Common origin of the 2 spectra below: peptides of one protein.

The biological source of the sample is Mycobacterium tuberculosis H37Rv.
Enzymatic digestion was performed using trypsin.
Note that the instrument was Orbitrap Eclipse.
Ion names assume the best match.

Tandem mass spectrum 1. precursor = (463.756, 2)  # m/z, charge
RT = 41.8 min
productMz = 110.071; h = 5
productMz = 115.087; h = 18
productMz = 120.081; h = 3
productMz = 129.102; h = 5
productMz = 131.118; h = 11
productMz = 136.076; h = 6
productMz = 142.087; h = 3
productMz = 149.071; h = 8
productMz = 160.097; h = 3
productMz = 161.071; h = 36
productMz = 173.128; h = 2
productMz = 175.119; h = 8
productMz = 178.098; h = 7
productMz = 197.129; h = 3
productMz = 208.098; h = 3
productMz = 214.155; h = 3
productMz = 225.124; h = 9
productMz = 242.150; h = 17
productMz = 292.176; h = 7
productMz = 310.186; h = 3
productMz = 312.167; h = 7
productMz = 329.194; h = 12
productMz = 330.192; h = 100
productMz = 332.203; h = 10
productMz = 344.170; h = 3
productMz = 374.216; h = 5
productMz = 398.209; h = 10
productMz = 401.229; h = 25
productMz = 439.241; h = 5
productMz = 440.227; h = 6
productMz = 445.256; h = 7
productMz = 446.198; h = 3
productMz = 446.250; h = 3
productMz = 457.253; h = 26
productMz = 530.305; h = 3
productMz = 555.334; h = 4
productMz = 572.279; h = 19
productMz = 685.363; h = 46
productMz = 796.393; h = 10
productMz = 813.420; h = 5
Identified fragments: 175.119 [y1], 214.155 [a2], 225.124 [b2-NH3], 242.150 [b2], 312.167 [y3-NH3], 329.194 [y3], 398.209 [y7-H2O^2], 439.241 [y4-H2O], 440.227 [y4-NH3], 457.253 [y4], 572.279 [y5], 685.363 [y6], 796.393 [y7-NH3], 813.420 [y7]
Top candidate: LQIDQPGR (99%)

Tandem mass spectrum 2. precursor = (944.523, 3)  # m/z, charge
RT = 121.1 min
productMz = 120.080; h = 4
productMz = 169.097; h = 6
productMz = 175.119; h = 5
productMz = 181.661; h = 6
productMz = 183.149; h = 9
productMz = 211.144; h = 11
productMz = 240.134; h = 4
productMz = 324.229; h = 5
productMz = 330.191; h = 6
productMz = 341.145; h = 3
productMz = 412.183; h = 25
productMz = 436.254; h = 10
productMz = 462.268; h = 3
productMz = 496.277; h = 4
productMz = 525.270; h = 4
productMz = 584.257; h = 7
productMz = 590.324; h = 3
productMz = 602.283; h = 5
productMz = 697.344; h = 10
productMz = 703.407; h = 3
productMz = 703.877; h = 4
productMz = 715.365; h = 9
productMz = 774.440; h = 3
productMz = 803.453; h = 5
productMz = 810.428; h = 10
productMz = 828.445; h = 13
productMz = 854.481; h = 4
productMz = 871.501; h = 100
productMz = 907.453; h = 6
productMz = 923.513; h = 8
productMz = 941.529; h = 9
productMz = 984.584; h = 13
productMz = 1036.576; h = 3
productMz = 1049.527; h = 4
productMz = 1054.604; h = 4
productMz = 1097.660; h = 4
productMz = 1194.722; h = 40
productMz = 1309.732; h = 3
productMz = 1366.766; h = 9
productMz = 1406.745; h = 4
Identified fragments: 169.097 [internal PA], 175.119 [y1], 183.149 [internal PL-CO], 211.144 [internal PL], 240.134 [internal PAA], 324.229 [internal PLL], 341.145 [internal GDPA], 412.183 [internal PAAGD], 436.254 [y8^2], 462.268 [y4], 584.257 [b7-H2O], 590.324 [y5], 602.283 [b7], 697.344 [b8-H2O], 703.407 [y6], 715.365 [b8], 774.440 [y7], 803.453 [y16^2], 810.428 [b9-H2O], 828.445 [b9], 854.481 [y8-NH3], 871.501 [y8], 923.513 [b10-H2O], 941.529 [b10], 984.584 [y9], 1054.604 [b11], 1097.660 [y10], 1194.722 [y11], 1309.732 [y12], 1366.766 [y13]
Top candidate: TAEATGALLLIGDPAAGDPLLPALQSSLR (99%)

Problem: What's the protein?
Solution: Phenolphthiocerol/phthiocerol polyketide synthase subunit C (ppsC, P96202).